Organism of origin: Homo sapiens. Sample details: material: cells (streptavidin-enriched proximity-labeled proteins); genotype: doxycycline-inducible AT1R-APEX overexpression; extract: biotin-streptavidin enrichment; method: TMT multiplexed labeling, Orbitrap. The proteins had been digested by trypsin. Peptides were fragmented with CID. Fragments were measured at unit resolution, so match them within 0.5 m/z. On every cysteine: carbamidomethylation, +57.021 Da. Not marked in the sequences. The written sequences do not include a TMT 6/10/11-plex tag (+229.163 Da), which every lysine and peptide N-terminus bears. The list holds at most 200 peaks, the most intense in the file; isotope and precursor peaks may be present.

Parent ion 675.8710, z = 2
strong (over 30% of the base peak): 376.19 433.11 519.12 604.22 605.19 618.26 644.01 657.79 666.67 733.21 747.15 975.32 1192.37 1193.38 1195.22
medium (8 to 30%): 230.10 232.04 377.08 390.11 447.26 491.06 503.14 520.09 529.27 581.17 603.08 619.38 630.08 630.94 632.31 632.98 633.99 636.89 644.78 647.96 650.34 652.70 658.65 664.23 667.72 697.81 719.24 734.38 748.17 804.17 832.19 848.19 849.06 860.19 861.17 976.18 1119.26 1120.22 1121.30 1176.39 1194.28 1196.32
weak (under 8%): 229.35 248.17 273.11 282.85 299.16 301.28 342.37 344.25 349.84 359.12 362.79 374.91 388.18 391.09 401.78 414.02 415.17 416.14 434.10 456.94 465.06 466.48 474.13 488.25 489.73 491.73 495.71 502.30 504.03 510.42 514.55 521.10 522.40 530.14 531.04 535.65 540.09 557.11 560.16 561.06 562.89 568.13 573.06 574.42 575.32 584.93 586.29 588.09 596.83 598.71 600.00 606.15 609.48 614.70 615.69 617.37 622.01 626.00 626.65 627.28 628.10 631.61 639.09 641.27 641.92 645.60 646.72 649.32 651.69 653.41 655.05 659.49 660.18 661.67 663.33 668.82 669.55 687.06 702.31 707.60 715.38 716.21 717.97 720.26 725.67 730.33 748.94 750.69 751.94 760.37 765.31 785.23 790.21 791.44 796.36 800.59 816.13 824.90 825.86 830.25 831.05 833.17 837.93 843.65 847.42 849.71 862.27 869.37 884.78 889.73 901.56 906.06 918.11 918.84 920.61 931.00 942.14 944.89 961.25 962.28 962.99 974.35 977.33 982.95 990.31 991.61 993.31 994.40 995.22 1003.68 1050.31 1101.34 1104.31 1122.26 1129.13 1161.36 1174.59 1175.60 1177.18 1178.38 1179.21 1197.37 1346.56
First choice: CLDDIEK
Match confidence: moderate
Could also be: none
Observed mass: 1349.727 Da
Ions assigned: 376.19 is y1; 618.26 is y3; 733.21 is y4 or b4; 975.32 is b6; 666.67 is precursor-H2O++; 503.14 is b2; 848.19 is y5; 976.18 is b6 M+1; 619.38 is y3 M+1; 377.08 is y1 M+1; 390.11 is b1; 849.06 is y5 M+1; 504.03 is b2 M+1